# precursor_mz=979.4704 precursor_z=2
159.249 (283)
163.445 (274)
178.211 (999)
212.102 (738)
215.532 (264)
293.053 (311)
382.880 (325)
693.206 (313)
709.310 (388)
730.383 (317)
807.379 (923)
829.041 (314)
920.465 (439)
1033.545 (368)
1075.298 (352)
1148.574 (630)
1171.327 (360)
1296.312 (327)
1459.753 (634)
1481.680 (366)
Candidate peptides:
- DGDPNPLTDLIAETETTR (prob. 0.90)
Modified residues: none; Chemical formula: C81H132N22O34; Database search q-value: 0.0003; Neutral mass: 1956.926 Da; Stretches of unproven order: D1-N5, P6-L7, A12-R18
Labelled peaks:
159.249 (283) "n/a"
163.445 (274) "n/a"
178.211 (999) "n/a"
212.102 (738) "internal-PN"
215.532 (264) "n/a"
293.053 (311) "n/a"
382.880 (325) "n/a"
693.206 (313) "n/a"
709.310 (388) "b7+"
730.383 (317) "y13++"
807.379 (923) "y7+"
829.041 (314) "n/a"
920.465 (439) "y8+"
1033.545 (368) "y9+"
1075.298 (352) "n/a"
1148.574 (630) "y10+"
1171.327 (360) "n/a"
1296.312 (327) "n/a"
1459.753 (634) "y13+"
1481.680 (366) "n/a"

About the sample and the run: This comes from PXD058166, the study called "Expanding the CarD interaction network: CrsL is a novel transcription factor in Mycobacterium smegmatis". The sample was prepared from Mycolicibacterium smegmatis. Recorded for this sample: material: cells; genotype: wild type (untagged); time: stationary phase (24 h); medium: Middlebrook 7H9 with 0.2% glycerol and 0.05% Tween 80; extract: anti-FLAG immunoprecipitation eluate. Proteins were cut into peptides with trypsin. The peptide ions were fragmented by HCD; the mass spectrometer was Orbitrap Fusion Lumos.